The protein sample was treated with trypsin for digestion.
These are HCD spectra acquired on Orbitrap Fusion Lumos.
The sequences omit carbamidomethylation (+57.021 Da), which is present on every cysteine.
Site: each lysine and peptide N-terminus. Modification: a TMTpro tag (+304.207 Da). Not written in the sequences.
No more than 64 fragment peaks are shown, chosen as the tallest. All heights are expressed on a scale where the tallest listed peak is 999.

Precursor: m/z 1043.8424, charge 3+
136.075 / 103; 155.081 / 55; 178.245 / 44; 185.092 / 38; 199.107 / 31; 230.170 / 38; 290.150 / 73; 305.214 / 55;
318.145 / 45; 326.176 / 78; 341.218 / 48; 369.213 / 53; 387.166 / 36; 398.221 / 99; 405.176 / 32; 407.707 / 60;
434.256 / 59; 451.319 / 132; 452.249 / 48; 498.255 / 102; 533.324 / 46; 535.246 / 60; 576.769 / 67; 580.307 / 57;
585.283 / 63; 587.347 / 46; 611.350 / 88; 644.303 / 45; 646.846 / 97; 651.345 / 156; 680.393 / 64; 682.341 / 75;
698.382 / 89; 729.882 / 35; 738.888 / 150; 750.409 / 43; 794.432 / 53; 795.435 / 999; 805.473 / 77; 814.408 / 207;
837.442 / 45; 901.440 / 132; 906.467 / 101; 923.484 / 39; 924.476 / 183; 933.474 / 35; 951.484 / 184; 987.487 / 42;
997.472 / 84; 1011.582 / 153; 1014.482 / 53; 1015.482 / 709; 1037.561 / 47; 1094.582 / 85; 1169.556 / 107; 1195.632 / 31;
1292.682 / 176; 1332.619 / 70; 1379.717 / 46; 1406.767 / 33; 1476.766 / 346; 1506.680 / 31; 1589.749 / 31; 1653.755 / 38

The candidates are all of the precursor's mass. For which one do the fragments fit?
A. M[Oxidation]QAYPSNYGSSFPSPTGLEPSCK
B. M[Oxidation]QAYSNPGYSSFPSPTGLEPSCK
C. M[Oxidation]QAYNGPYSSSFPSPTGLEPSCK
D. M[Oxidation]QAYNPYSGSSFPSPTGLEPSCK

The answer is B.

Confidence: near certain, 99%
Peaks accounted for:
m/z 136.075: Y immonium
m/z 155.081: int(PG)
m/z 185.092: int(PS)
m/z 199.107: int(PT)
m/z 305.214: cleaved tag
m/z 318.145: int(PGY)
m/z 369.213: int(PTGL)
m/z 398.221: y4++
m/z 405.176: int(PGYS)
m/z 451.319: y1
m/z 452.249: b1
m/z 498.255: int(PTGLE)
m/z 580.307: b2
m/z 587.347: b3-CH4SO
m/z 611.350: y2
m/z 646.846: y9++
m/z 651.345: b3
m/z 698.382: y3
m/z 729.882: y11-H2O++
m/z 738.888: y11++
m/z 750.409: b4-CH4SO
m/z 795.435: y4
m/z 814.408: b4
m/z 837.442: b5-CH4SO
m/z 901.440: b5
m/z 906.467: y5-H2O
m/z 924.476: y5
m/z 951.484: b6-CH4SO
m/z 987.487: a6
m/z 997.472: b6-H2O
m/z 1015.482: b6
m/z 1037.561: y6
m/z 1094.582: y7
m/z 1169.556: b8
m/z 1195.632: y8
m/z 1292.682: y9
m/z 1332.619: b9
m/z 1379.717: y10
m/z 1476.766: y11
m/z 1506.680: b11
m/z 1589.749: b12-CH4SO
m/z 1653.755: b12